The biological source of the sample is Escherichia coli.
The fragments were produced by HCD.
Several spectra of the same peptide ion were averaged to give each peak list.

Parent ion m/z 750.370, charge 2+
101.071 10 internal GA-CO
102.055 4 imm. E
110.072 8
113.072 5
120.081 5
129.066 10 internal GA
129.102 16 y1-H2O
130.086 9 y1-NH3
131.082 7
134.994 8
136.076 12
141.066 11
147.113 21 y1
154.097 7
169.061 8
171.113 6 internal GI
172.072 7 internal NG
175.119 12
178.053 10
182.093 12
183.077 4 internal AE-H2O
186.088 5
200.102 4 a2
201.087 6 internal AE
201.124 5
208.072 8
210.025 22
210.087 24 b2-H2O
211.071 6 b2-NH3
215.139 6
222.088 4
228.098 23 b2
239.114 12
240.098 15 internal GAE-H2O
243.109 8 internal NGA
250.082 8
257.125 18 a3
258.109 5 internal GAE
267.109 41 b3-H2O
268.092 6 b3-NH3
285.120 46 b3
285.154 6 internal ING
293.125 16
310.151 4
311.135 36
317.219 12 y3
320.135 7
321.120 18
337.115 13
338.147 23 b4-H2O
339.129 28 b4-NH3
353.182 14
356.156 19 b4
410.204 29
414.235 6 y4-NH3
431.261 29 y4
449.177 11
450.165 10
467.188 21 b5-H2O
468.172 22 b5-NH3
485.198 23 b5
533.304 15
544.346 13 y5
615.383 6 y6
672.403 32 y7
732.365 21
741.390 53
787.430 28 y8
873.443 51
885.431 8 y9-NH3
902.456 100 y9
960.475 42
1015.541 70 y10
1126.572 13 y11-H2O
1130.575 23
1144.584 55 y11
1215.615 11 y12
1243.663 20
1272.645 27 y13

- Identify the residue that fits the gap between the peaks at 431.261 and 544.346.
  Observed 113.085, residue mass 113.084, matched to leucine or isoleucine (L/I).

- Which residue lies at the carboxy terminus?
  It is lysine (K).

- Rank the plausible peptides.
  (+42.01)-ANGAEIDDGAINGIK (confident)

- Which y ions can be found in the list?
  y1, y3, y4, y5, y6, y7, y8, y9, y10, y11, y12 and y13.

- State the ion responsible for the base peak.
  Ion y9 is the peak at m/z 902.456: the last 9 residues (DDGAINGIK), charge 1+.

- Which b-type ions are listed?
  b2, b3, b4 and b5.